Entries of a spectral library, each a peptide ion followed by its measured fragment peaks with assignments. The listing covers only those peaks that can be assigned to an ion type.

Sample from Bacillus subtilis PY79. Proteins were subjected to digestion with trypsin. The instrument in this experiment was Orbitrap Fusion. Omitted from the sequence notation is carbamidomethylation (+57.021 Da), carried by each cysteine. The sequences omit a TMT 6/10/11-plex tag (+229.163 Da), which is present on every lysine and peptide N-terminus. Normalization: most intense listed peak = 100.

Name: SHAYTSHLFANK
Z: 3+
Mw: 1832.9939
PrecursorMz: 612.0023
ms2:
  110.071: 37  # imm(H)
  120.081: 4  # imm(F)
  230.171: 100  # cleaved tag
  376.277: 37  # y1
  473.295: 5  # y2-NH3
  490.321: 42  # y2
  561.358: 66  # y3
  563.797: 4  # b8(2+)
  708.427: 83  # y4
  761.419: 22  # a5
  789.414: 26  # b5
  821.513: 25  # y5
  958.572: 11  # y6
  1013.504: 8  # b7
  1027.596: 9  # y7-H2O
  1380.754: 15  # y10
Certainty: very strong

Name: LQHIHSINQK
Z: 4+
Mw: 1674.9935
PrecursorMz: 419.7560
ms2:
  101.071: 4  # imm(Q)
  110.072: 100  # imm(H)
  230.171: 80  # cleaved tag
  315.260: 5  # a1
  320.173: 3  # IHS-H2O internal
  338.183: 6  # IHS internal
  343.256: 14  # b1
  361.233: 4  # b4(2+)
  376.277: 58  # y1
  379.211: 2  # QHI internal
  443.320: 4  # a2
  471.314: 38  # b2
  487.310: 17  # y2-NH3
  504.336: 10  # y2
  580.379: 26  # a3
  601.352: 5  # y3-NH3
  608.374: 86  # b3
  618.381: 5  # y3
  693.463: 12  # a4
  721.458: 42  # b4
  830.521: 32  # a5
  858.517: 13  # b5
  917.554: 5  # a6
  927.539: 23  # b6-H2O
  945.551: 13  # b6
Certainty: very strong

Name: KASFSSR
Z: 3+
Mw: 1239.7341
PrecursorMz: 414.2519
ms2:
  112.087: 8  # imm(R-NH3)
  120.081: 22  # imm(F)
  158.093: 19  # y1-NH3
  175.119: 39  # y1
  230.171: 85  # cleaved tag
  245.125: 9  # y2-NH3
  332.158: 6  # y3-NH3
  349.184: 9  # y3
  496.253: 8  # y4
  559.435: 24  # a1
  583.286: 12  # y5
  587.428: 12  # b1
  630.472: 12  # a2
  654.323: 30  # y6
  658.467: 11  # b2
  717.504: 23  # a3
  727.490: 6  # b3-H2O
  745.500: 61  # b3
  864.574: 53  # a4
  892.569: 29  # b4
  951.606: 30  # a5
  961.591: 14  # b5-H2O
  979.602: 25  # b5
  1240.741: 100  # parent
Certainty: very strong